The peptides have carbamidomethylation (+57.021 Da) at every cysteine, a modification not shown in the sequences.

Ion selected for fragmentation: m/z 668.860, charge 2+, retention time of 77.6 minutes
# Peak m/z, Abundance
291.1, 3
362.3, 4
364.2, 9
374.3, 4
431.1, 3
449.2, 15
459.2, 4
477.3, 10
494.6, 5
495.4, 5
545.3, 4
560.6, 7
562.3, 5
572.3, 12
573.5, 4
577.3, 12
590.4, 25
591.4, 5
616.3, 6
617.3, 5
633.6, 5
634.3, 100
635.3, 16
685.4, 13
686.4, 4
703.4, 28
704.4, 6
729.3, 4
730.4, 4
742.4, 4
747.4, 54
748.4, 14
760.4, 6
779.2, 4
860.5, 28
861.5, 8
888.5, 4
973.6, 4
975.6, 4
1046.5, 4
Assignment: TDFLLLGQSAGSK - near certain
PTMs: none
Molecular formula: C59H97N15O20
Matched intensity: 90%
Species: Mesomycoplasma hyopneumoniae
Residues the ladder does not order: T1-F3, G11-K13
Fragment annotation: y3 = 291.1, y4 = 362.3, y5 = 449.2, y6 = 577.3, y7 = 634.3, y8 = 747.4, y8^2+ = 374.3, y9 = 860.5, y10 = 973.6, b3 = 364.2, b4 = 477.3, b5 = 590.4, b6 = 703.4, b7 = 760.4, b8 = 888.5, b9 = 975.6, b10 = 1046.5, y7-18 = 616.3, y8-18 = 729.3, b4-18 = 459.2, b5-18 = 572.3, b6-18 = 685.4, b7-18 = 742.4, a5 = 562.3, b5-18 M+1 = 573.5, b5 M+1 = 591.4, y7 M+1 = 635.3, b6 M+1 = 704.4, y8 M+1 = 748.4, y9 M+1 = 861.5

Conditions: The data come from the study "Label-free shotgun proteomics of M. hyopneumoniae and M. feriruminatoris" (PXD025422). Species in the dataset: Mesomycoplasma hyopneumoniae 232 and Mycoplasma feriruminatoris. Sample conditions: strain: 232; material: cells; medium: Hayflick medium without glucose with 0.5% sodium pyruvate; time: 48 h growth. Proteins were digested with trypsin. The instrument was LTQ Orbitrap Velos, and the fragmentation method was CID. Fragment masses are of low resolution, good to about 0.5 m/z.